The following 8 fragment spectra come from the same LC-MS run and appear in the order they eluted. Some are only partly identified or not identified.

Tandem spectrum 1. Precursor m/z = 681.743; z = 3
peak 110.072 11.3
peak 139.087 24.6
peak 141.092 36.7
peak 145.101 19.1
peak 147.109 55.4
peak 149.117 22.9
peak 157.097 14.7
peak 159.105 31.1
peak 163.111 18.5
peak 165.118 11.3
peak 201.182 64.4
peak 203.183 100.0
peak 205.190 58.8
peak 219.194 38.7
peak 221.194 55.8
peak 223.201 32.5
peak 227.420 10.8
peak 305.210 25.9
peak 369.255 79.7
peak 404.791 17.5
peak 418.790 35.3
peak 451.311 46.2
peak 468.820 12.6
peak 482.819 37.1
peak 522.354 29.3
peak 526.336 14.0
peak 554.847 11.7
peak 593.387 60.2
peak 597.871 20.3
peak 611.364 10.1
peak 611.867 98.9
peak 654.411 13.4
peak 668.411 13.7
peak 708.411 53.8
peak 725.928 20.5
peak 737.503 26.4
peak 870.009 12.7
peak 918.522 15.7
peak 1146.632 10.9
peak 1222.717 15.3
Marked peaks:
- 451.311: y1
- 522.354: y2
- 593.387: y3
- 708.411: y4
- 737.503: b1
- 369.255: b1^2
- 418.790: b2^2
- 482.819: b3^2
- 526.336: b4^2
- 554.847: b5^2
- 1222.717: b6
- 611.867: b6^2
- 668.411: b7^2
- 725.928: b8^2
- 918.522: y6-17
- 305.210: whole tag
Match: (itraq8)-K(itraq8)VQSGNIN(deam)AAK(itraq8)
Posterior probability: 99%
Mods: an iTRAQ 8-plex tag on the N-terminus, an iTRAQ 8-plex tag on K1, deamidation on N8 and an iTRAQ 8-plex tag on K11 | Share of listed intensity explained: 45% | Stretches of unproven order: none

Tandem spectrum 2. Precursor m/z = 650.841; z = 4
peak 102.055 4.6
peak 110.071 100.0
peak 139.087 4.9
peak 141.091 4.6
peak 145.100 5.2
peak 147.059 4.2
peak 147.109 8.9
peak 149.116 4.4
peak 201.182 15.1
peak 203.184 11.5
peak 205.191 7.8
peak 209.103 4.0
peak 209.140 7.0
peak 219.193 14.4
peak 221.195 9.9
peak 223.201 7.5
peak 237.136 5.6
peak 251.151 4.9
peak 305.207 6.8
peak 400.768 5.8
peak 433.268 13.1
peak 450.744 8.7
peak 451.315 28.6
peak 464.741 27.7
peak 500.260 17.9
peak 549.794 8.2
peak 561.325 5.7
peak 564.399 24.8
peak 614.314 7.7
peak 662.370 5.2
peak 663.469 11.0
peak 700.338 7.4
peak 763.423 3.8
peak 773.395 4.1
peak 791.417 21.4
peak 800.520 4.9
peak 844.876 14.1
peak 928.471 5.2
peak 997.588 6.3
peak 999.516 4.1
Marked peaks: none
Match: unknown

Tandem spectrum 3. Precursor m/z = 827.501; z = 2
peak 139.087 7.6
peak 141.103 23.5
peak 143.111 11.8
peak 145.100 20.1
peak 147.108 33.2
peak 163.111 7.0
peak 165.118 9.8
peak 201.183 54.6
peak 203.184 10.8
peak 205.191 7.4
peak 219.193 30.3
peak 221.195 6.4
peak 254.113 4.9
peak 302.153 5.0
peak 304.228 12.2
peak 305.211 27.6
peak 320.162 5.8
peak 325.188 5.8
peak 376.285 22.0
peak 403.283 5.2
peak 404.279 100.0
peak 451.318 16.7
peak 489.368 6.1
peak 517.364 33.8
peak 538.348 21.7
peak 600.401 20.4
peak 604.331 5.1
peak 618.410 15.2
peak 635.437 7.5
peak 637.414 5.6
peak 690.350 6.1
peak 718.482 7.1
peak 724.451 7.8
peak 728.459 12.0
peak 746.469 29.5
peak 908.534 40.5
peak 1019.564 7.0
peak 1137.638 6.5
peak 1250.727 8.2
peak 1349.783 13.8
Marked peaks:
- 451.318: y1
- 538.348: y2
- 637.414: y3
- 724.451: y4
- 908.534: y6
- 1137.638: y8
- 1250.727: y9
- 404.279: b1
- 517.364: b2
- 618.410: b3
- 746.469: b4
- 1019.564: y7-17
- 600.401: b3-18
- 728.459: b4-18
- 376.285: a1
- 489.368: a2
- 305.211: whole tag
Match: (itraq8)-VLTQPSSVSK(itraq8)
Posterior probability: 99%
Mods: an iTRAQ 8-plex tag on the N-terminus and an iTRAQ 8-plex tag on K10 | Share of listed intensity explained: 56% | Peptide ends: one end was not made by the enzyme | Stretches of unproven order: P5-S6

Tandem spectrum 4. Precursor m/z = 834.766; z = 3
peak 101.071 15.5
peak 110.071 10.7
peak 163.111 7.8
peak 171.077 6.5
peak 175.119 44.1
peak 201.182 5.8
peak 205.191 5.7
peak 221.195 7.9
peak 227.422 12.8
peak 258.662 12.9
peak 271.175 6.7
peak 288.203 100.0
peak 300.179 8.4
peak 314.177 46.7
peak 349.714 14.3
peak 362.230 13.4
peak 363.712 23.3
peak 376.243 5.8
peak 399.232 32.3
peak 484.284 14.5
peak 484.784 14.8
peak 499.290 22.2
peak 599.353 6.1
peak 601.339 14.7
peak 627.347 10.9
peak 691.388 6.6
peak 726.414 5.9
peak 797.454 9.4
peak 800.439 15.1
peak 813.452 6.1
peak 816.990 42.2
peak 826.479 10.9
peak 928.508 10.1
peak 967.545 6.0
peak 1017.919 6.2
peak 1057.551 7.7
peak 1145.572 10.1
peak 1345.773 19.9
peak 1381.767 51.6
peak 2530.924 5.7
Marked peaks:
- 175.119: y1
- 288.203: y2
- 601.339: y5
- 800.439: y7
- 928.508: y8
- 1057.551: y9
- 362.230: b1
- 499.290: b2
- 627.347: b3
- 314.177: b3^2
- 726.414: b4
- 363.712: b4^2
- 797.454: b5
- 399.232: b5^2
- 967.545: b7
- 484.284: b7^2
- 271.175: y2-17
- 599.353: a3
- 101.071: imm Q
- 110.071: imm H
- 484.784: b7^2 M+1
Match: (itraq8)-GHQVALGLM(ox)ESEQAQGQQLR as its M+2 isotope
Posterior probability: 99%
Mods: an iTRAQ 8-plex tag on the N-terminus and oxidation on M9 | Share of listed intensity explained: 63% | Stretches of unproven order: L6-G7, L8-S11, A14-Q15, G16-Q18

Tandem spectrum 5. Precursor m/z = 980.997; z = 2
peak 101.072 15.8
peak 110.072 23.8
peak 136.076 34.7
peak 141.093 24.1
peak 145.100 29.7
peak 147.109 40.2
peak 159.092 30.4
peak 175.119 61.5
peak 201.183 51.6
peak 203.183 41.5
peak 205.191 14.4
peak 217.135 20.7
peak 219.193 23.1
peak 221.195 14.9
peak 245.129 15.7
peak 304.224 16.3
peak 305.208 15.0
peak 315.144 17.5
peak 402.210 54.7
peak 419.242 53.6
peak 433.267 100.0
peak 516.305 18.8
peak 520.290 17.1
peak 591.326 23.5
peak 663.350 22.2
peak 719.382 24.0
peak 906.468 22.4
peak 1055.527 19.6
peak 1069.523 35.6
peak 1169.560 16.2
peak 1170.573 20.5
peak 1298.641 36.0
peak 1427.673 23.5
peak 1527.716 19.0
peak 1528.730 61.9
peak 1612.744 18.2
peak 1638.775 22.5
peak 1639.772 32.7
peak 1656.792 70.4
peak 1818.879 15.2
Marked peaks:
- 175.119: y1
- 419.242: y3
- 520.290: y4
- 591.326: y5
- 719.382: y6
- 1169.560: y9
- 1527.716: y12
- 433.267: b1
- 663.350: b3
- 1055.527: b6
- 1638.775: b11
- 402.210: y3-17
- 516.305: b2-18
- 217.135: int PF-28
- 245.129: int PF
- 315.144: int WQ
- 101.072: imm Q
- 136.076: imm Y
- 159.092: imm W
- 1170.573: y9 M+1
- 1528.730: y12 M+1
- 1639.772: b11 M+1
Match: (itraq8)-QTEQTYWQATPFR as its M+1 isotope
Posterior probability: 99%
Mods: an iTRAQ 8-plex tag on the N-terminus | Share of listed intensity explained: 58% | Stretches of unproven order: T2-E3, T5-Y6

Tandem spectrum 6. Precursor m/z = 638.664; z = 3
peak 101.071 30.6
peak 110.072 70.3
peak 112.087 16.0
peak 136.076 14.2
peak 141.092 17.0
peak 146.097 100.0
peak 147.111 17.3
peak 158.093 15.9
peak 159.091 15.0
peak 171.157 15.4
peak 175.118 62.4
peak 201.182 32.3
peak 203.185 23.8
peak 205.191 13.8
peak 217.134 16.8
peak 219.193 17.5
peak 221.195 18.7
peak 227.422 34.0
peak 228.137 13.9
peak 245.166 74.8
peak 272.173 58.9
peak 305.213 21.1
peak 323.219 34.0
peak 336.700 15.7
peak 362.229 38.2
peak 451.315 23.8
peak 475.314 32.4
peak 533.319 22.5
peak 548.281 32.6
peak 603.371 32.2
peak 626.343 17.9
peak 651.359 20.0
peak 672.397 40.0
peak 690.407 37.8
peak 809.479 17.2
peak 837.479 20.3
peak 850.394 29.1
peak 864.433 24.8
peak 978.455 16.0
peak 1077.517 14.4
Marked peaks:
- 175.118: y1
- 548.281: y4
- 850.394: y6
- 978.455: y7
- 1077.517: y8
- 362.229: b1
- 475.314: b2
- 603.371: b3
- 690.407: b4
- 837.479: b5
- 158.093: y1-17
- 672.397: b4-18
- 809.479: a5
- 101.071: imm Q
- 112.087: imm R-17
- 305.213: whole tag
Match: (itraq8)-GLQSFVQC(pam)QPFER
Posterior probability: 75%

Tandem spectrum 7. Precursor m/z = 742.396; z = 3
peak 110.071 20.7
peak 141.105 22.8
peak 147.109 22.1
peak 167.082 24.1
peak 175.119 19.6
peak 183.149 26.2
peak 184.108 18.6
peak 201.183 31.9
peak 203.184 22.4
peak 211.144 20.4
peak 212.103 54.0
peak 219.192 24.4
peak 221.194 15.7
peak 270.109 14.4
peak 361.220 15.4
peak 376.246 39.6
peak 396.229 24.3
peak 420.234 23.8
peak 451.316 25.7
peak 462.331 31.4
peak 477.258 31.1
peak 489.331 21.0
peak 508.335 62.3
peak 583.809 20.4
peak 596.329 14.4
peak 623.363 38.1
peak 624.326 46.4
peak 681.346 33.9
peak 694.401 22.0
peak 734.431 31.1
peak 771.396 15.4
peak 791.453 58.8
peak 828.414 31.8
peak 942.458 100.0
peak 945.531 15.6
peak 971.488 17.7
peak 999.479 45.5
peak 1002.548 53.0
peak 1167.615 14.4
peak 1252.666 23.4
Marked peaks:
- 451.316: y1
- 623.363: y2
- 694.401: y3
- 791.453: y4
- 396.229: y4^2
- 1002.548: y6
- 420.234: b1
- 477.258: b2
- 624.326: b3
- 771.396: b4
- 828.414: b5
- 942.458: b6
- 596.329: a3
- 183.149: int PL-28
- 184.108: int NP-28
- 211.144: int PL
- 212.103: int NP
Match: (itraq8)-DGFFGNPLAPNPAD(cam)K(itraq8)
Posterior probability: 90%
Mods: an iTRAQ 8-plex tag on the N-terminus, carbamidomethylation on D14 and an iTRAQ 8-plex tag on K15 | Share of listed intensity explained: 51% | Stretches of unproven order: P7-A9, P10-N11

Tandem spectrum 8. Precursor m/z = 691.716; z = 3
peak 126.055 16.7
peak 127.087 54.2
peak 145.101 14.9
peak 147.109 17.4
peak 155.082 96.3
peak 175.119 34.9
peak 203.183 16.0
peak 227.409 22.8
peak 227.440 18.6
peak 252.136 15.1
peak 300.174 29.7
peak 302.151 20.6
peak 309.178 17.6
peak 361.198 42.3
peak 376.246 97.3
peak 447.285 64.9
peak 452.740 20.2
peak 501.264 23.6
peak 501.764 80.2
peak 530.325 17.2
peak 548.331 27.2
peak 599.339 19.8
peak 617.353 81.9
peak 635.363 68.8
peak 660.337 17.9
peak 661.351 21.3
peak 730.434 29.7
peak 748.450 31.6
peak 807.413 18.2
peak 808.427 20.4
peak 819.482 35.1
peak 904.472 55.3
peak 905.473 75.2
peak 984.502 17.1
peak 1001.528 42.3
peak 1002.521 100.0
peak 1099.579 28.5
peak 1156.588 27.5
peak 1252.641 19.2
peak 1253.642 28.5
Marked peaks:
- 175.119: y1
- 361.198: y2
- 660.337: y5
- 807.413: y6
- 904.472: y7
- 452.740: y7^2
- 1001.528: y8
- 501.264: y8^2
- 1252.641: y11
- 376.246: b1
- 447.285: b2
- 548.331: b3
- 635.363: b4
- 748.450: b5
- 819.482: b6
- 984.502: y8-17
- 530.325: b3-18
- 617.353: b4-18
- 730.434: b5-18
- 127.087: int PG-28
- 155.082: int PG
- 252.136: int PGP
- 302.151: int PFG
- 501.764: y8^2 M+1
- 905.473: y7 M+1
- 1253.642: y11 M+1
Match: (itraq8)-AATSLAPGPPPFGLEWR as its M+2 isotope
Posterior probability: 99%
Mods: an iTRAQ 8-plex tag on the N-terminus | Share of listed intensity explained: 75% | Stretches of unproven order: P7-P9, G13-E15

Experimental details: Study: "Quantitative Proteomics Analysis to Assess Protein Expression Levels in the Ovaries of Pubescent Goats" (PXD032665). Sample: Capra hircus. Sample details: strain: Anhui white goat; material: ovary; itraq mix: prepubertal and pubertal ovaries. The peptides come from proteins digested with trypsin. MS used: Q Exactive HF.